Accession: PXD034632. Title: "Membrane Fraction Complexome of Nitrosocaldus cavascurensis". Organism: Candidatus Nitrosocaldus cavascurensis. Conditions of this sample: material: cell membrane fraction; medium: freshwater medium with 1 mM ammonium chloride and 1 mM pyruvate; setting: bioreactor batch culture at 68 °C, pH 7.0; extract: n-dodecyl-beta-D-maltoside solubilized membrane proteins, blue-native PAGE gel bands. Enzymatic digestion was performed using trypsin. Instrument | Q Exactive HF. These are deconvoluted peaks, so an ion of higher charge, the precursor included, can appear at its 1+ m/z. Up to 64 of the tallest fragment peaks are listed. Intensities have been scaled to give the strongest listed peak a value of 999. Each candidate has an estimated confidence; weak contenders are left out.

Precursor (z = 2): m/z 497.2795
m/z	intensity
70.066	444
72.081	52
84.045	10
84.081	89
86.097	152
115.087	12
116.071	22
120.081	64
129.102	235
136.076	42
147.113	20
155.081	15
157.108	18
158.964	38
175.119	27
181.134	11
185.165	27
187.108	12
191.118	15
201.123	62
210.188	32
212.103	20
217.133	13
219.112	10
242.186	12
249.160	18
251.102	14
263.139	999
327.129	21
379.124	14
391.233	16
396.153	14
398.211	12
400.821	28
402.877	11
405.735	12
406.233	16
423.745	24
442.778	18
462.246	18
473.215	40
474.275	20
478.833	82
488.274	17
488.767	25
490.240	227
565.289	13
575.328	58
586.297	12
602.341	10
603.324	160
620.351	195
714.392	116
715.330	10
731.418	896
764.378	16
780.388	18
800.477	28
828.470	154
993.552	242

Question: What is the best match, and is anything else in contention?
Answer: RGFEIKPF, probability 0.90

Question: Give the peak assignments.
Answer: y2 263.139 | b6 731.418 | P immonium 70.066 | prec 993.552 | b4 490.240 | b5 603.324 | b7 828.470 | L/I immonium 86.097 | b6-NH3 714.392 | K-NH3 immonium 84.081 | F immonium 120.081 | a5 575.328 | b4-NH3 473.215 | a7 800.477 | prec-NH3++ 488.767 | a4 462.246 | prec-H2O++ 488.274 | y3 391.233 | int. IK 242.186 | b5-NH3 586.297 | b7-H2O++ 405.735 | E-H2O immonium 84.045

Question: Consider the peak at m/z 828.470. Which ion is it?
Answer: Ion b7 is the peak at m/z 828.470: the first 7 residues (RGFEIKP), charge 1+.

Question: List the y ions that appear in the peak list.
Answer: y2 and y3.

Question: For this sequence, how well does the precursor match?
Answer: Using the theoretical m/z of 497.2795, one obtains an error of +0.1 ppm.